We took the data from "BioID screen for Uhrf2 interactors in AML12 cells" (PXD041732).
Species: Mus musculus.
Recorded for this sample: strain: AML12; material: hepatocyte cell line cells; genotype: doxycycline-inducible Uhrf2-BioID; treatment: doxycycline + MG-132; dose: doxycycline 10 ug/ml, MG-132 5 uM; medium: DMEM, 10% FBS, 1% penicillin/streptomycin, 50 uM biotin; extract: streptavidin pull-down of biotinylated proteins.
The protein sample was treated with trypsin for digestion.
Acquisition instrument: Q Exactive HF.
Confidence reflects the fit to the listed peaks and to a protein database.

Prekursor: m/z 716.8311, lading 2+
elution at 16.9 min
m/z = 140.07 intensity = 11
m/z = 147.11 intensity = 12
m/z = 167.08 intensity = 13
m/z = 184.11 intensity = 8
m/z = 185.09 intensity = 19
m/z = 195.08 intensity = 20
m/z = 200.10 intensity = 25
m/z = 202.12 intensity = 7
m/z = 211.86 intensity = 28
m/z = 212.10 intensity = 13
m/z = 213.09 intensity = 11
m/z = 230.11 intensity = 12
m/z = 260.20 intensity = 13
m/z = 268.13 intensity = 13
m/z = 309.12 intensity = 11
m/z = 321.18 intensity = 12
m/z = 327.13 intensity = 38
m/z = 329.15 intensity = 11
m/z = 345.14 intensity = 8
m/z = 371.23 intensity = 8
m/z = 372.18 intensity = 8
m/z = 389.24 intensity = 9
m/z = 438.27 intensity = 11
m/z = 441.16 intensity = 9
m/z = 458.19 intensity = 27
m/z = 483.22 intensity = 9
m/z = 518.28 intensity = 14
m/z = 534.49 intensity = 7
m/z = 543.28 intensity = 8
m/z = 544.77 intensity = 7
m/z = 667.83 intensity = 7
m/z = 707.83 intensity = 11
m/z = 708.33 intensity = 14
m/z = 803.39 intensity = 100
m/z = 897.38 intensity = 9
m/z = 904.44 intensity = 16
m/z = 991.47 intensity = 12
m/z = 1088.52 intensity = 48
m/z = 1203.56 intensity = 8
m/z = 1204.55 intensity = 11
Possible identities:
1. QTDPSTPQQESSK (0.99)
Modified residues: none
Explained intensity: 60%
Cleavages seen: 7 of 12
Protein match: Cyclin-dependent kinase 13 (Cdk13, Q69ZA1)
Location: 1142-1154
Ion assignments: 147.11 -> y1 | 167.08 -> int(PS-H2O) | 185.09 -> int(PS) | 202.12 -> a2 | 212.10 -> b2-H2O | 213.09 -> b2-NH3 | 230.11 -> b2 | 321.18 -> y3 | 327.13 -> b3-H2O | 345.14 -> b3 | 483.22 -> int(PQQE) | 544.77 -> y10++ | 707.83 -> prec-H2O++ | 708.33 -> prec-H2O++ M+1 | 803.39 -> y7 | 904.44 -> y8 | 991.47 -> y9 | 1088.52 -> y10 | 1203.56 -> y11 | 1204.55 -> y11 M+1